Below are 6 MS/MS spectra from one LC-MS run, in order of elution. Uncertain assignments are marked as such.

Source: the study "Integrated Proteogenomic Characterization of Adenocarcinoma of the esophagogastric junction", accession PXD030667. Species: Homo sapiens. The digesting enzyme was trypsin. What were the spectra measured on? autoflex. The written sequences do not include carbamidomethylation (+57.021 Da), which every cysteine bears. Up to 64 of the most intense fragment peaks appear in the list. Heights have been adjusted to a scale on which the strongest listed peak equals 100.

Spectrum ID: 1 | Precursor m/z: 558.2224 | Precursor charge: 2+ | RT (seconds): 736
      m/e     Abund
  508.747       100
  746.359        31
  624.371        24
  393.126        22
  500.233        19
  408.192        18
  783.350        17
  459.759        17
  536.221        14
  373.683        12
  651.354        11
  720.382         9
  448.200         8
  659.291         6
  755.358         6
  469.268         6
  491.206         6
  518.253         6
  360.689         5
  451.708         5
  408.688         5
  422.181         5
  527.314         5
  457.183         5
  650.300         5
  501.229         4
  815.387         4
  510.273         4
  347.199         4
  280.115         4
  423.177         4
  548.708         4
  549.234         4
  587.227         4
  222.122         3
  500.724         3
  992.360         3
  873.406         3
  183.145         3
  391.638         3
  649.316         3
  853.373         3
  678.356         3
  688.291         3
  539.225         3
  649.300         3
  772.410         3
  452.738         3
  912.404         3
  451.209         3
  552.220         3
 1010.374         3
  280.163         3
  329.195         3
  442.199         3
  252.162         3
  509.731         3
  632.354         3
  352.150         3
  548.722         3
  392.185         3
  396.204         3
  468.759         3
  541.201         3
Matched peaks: 373.683 is y6^2 | 408.192 is y7-H3PO4^2 | 422.181 is y3 | 451.708 is y8-H3PO4^2 | 457.183 is y7^2 | 536.221 is y4 | 548.722 is precursor-H2O^2 | 649.316 is y5 | 746.359 is y6 | 815.387 is y7-H3PO4
Likeliest peptide: NSS[+79.9663]PINCSR via the M+1 peak
Confidence: fairly confident, 95%
Mods: phosphorylation on S3
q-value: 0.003
Organism: Homo sapiens

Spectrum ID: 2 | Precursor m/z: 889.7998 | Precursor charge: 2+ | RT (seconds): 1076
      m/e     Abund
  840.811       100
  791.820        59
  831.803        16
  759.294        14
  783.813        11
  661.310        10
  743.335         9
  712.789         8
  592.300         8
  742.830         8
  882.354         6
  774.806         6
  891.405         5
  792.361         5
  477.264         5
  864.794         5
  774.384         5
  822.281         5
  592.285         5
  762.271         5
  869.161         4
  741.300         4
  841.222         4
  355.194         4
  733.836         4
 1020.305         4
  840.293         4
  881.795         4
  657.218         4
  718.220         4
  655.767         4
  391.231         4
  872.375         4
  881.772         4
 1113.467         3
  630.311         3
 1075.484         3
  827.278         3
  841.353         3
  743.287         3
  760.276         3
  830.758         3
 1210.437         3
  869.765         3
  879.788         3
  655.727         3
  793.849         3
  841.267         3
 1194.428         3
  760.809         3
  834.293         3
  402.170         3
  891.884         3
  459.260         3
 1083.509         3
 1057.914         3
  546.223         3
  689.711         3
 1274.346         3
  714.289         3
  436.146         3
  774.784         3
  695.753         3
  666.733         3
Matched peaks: 459.260 is y5-H2O | 477.264 is y5 | 592.300 is y6 | 661.310 is y7-H3PO4 | 759.294 is y7 | 830.758 is y15-NH3^2 | 840.811 is precursor-H3PO4^2 | 872.375 is y8 | 1020.305 is b9 | 1210.437 is y11
Likeliest peptide: TGNES[+79.9663]GS[+79.9663]NLS[+79.9663]DSGSVK
Confidence: tentative, 45%
Next best: T[+79.9663]GNESGS[+79.9663]NLS[+79.9663]DSGSVK - doubtful, 15%
The peaks do not settle the modification site.

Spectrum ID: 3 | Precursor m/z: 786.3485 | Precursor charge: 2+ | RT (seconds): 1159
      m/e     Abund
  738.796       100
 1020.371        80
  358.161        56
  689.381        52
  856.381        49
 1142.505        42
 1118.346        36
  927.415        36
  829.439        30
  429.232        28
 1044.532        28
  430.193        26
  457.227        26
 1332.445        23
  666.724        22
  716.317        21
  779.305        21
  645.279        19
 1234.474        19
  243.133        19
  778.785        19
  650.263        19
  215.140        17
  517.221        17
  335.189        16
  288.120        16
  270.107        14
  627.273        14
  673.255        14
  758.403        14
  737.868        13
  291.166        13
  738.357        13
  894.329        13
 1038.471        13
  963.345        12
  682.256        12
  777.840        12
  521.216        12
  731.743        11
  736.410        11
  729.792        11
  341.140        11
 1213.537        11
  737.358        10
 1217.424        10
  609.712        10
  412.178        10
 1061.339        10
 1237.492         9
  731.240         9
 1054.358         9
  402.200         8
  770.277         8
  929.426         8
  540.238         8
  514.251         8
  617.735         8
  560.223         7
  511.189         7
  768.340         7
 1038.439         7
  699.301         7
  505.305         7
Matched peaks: 270.107 is b3-H2O | 288.120 is b3 | 335.189 is y3 | 341.140 is b4-H2O | 402.200 is a5 | 412.178 is b5-H2O | 430.193 is b5 | 505.305 is y5 | 517.221 is b6 | 627.273 is b7-H2O | 645.279 is b7 | 689.381 is y7 | 699.301 is b8-NH3 | 716.317 is b8 | 737.358 is precursor-H3PO4^2 | 758.403 is y8-H3PO4 | 777.840 is precursor-NH3^2 | 829.439 is y9-H3PO4 | 856.381 is y8 | 927.415 is y9 | 963.345 is b10-NH3 | 1038.439 is y10-NH3 | 1044.532 is y11-H3PO4 | 1142.505 is y11 | 1213.537 is y12 | 1237.492 is b13
Likeliest peptide: ASEAASQAS[+79.9663]PSAVTSK
Confidence: confident, 99%
Mods: phosphorylation on S9
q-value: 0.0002
Organism: Homo sapiens

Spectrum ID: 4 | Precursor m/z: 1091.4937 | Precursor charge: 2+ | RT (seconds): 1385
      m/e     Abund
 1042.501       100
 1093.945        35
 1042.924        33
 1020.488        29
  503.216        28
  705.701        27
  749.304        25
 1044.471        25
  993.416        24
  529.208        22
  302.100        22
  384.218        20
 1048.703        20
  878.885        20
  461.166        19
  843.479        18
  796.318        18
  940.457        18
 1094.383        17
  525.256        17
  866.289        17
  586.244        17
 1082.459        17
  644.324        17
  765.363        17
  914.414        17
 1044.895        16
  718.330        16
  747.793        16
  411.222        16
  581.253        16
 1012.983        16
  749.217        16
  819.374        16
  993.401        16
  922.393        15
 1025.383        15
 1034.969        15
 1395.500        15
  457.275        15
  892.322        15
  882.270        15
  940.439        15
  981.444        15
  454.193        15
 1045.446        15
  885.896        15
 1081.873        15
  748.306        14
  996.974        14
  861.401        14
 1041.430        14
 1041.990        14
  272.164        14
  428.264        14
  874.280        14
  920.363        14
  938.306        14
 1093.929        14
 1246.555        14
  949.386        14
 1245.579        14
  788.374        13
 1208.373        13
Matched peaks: 428.264 is y3 | 586.244 is b7-H2O | 788.374 is b9 | 922.393 is y7-H2O | 1041.430 is y8 | 1042.501 is precursor-H3PO4^2
Likeliest peptide: SAEGTTGLAPAGQTSEES[+79.9663]RPR
Confidence: doubtful, 35%
Next best: SAEGTTGLAPAGQTS[+79.9663]EESRPR - doubtful, 15%
The peaks do not settle the modification site.

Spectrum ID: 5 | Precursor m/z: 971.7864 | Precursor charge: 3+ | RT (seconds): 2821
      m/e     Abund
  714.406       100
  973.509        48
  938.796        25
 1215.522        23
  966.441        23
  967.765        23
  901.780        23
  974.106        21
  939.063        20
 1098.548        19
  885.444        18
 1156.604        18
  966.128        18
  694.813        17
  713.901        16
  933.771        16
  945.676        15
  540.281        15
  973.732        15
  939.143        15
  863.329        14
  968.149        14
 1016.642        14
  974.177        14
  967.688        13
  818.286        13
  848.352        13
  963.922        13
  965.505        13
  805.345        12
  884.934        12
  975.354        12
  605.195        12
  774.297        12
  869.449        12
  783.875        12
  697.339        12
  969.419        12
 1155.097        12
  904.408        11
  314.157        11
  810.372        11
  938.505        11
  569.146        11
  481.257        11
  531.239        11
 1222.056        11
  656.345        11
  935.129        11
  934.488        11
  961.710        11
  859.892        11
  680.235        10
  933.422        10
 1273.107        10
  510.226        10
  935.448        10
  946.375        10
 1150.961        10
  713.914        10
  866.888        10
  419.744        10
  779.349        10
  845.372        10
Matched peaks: 774.297 is b8 | 934.488 is y16^2 | 938.796 is precursor-H3PO4^3 | 1098.548 is y20^2 | 1155.097 is y21^2 | 1215.522 is b13
Likeliest peptide: GGHS[+79.9663]GQLGPSSVAPSFRPEDELEHLTK via the M+1 peak
Confidence: tentative, 60%

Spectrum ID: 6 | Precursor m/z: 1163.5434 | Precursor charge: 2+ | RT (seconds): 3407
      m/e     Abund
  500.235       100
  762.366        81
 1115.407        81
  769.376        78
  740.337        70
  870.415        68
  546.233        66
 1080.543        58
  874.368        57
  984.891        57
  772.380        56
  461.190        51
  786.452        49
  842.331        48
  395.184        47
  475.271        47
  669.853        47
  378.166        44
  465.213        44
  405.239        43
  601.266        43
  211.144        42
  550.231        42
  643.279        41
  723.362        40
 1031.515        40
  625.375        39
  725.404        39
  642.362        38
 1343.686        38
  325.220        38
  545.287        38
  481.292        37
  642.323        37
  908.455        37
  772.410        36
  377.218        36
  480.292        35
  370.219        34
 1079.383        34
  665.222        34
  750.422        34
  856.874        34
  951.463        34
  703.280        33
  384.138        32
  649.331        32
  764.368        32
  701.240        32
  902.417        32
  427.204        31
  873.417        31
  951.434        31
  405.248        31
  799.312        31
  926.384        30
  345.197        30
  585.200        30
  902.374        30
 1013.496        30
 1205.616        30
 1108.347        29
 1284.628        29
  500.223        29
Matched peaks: 378.166 is y3 | 649.331 is b6 | 762.366 is y7 | 1013.496 is y10-H2O | 1031.515 is y10
Likeliest peptide: DEPPPLSPAPLT[+79.9663]PATPSSLDPF
Confidence: doubtful, 35%
Next best: DEPPPLS[+79.9663]PAPLTPATPSSLDPF - doubtful, 25%
The peaks do not settle the modification site.